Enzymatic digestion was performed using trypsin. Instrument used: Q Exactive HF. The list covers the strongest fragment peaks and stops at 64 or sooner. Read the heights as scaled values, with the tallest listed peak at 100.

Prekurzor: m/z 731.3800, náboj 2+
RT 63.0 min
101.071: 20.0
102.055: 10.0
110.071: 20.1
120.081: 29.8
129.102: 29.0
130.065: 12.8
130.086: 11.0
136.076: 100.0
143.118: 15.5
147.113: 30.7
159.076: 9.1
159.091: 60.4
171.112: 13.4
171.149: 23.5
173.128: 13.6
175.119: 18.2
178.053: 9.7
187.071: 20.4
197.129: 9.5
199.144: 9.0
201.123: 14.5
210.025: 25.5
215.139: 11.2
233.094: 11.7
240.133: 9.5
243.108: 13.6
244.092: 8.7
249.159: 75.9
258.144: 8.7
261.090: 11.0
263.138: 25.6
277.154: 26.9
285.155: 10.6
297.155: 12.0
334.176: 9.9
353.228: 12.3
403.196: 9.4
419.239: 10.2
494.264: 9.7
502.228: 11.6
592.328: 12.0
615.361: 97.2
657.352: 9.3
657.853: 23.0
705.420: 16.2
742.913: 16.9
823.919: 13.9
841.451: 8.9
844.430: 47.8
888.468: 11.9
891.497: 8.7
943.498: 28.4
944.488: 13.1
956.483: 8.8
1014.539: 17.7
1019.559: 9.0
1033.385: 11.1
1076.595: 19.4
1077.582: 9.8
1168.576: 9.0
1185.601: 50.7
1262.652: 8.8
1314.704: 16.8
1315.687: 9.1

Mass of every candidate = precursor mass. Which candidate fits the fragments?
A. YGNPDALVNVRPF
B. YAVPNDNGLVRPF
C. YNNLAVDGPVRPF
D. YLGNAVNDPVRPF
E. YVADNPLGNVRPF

Answer: D

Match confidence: confident
Fragment assignments: 120.081: imm(F); 136.076: imm(Y); 143.118: internal LG-28; 171.112: internal LG; 197.129: internal PV; 243.108: internal GNA; 249.159: a2; 263.138: y2; 277.154: b2; 285.155: internal LGN; 334.176: b3; 353.228: internal PVR; 419.239: y3; 502.228: b5-17; 615.361: y5; 844.430: y7; 943.498: y8; 1014.539: y9; 1168.576: y11-17; 1185.601: y11